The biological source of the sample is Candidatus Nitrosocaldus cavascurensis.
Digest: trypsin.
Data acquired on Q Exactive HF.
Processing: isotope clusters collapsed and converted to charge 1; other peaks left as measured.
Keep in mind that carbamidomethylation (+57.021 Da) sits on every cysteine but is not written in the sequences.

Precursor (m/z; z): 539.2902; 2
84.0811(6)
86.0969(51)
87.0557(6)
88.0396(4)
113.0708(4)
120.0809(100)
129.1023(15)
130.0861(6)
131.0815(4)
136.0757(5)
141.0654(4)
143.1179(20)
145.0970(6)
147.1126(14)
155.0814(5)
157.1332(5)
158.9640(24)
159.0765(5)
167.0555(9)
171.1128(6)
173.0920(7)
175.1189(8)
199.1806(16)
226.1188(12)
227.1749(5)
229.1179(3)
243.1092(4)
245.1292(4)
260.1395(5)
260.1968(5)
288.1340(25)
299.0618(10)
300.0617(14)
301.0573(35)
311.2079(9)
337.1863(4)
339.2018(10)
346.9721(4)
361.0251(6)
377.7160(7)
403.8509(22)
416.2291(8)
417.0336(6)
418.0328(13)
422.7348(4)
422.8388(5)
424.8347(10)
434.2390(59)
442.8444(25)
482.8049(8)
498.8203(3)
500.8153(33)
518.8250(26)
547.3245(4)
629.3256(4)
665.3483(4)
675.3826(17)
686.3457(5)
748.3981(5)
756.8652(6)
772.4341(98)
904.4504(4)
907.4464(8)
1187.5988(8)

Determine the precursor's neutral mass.
1076.566 Da, calculated as (m/z − 1.00728) × 2.

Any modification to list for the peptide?
Yes, specifically oxidation to kynurenine on W9.

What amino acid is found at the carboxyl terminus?
Lysine (K)

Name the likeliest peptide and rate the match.
- GTFPGAIPW(+3.99)K	fairly high

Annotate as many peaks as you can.
y1 147.11; y2 337.19; y3 434.24; y4 547.32; y6 675.38; y7 772.43; b2 159.08; y1-H2O 129.10; y1-NH3 130.09; y3-H2O 416.23; b2-H2O 141.07; b3-H2O 288.13; a2 131.08; int(PG) 155.08; int(PGA) 226.12; int(FP) 245.13; int(PGAI) 339.20; K-NH3 immonium 84.08; L/I immonium 86.10; F immonium 120.08

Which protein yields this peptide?
YNCE-like beta-propeller domain-containing protein (NCAV_0415, A0A2K5APS5), residues 91 to 100.